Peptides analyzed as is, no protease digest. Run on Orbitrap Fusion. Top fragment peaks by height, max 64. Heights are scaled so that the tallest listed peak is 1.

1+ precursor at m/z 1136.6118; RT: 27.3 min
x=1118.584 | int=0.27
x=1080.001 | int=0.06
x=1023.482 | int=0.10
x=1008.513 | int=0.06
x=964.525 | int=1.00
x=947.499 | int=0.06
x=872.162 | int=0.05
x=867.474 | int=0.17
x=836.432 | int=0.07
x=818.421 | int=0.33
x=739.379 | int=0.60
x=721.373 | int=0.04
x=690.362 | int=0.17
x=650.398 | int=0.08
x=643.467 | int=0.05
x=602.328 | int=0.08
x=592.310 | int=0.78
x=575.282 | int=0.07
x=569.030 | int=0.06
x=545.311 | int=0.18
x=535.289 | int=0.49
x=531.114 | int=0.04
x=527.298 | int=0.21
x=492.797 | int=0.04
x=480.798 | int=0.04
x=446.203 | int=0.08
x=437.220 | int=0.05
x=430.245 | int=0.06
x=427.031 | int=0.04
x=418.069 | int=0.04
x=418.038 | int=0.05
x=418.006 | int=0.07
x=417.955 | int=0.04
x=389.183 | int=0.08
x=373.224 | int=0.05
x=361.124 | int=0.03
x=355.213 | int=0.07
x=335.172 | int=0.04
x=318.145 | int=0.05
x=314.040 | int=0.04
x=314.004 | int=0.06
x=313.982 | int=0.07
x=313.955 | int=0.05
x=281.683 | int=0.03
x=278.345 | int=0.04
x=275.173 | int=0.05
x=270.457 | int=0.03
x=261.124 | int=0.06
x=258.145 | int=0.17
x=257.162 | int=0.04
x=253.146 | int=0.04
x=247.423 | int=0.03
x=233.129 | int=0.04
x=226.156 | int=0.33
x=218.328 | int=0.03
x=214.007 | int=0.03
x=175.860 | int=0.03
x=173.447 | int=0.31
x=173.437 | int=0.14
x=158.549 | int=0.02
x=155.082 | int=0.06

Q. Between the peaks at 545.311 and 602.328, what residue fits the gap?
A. The peaks are 57.017 apart, matching glycine (G) with residue mass 57.021.

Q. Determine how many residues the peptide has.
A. Residue count: 10.

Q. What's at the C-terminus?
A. The residue is lysine (K).

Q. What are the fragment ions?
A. {"GP internal": 155.082, "PK internal": 226.156, "PY-28 internal": 233.129, "y2-18": 257.162, "PY internal": 261.124, "y2": 275.173, "GPY internal": 318.145, "PKF internal": 373.224, "PYQ internal": 389.183, "PKFG internal": 430.245, "GPYQ internal": 446.203, "b5-18": 527.298, "y4": 535.289, "b5": 545.311, "y5-17": 575.282, "y5": 592.310, "b6": 602.328, "PKFGPY internal": 690.362, "y6": 739.379, "y7": 867.474, "y8-17": 947.499, "y8": 964.525}

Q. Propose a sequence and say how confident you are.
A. ATPKFGPYQK
Probability correct: 99%

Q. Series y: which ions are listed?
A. y2, y4, y5, y6, y7 and y8.

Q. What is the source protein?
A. Serine/threonine-protein kinase LATS2 (LATS2, Q9NRM7), residues 66 to 75.

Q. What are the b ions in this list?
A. b5 and b6.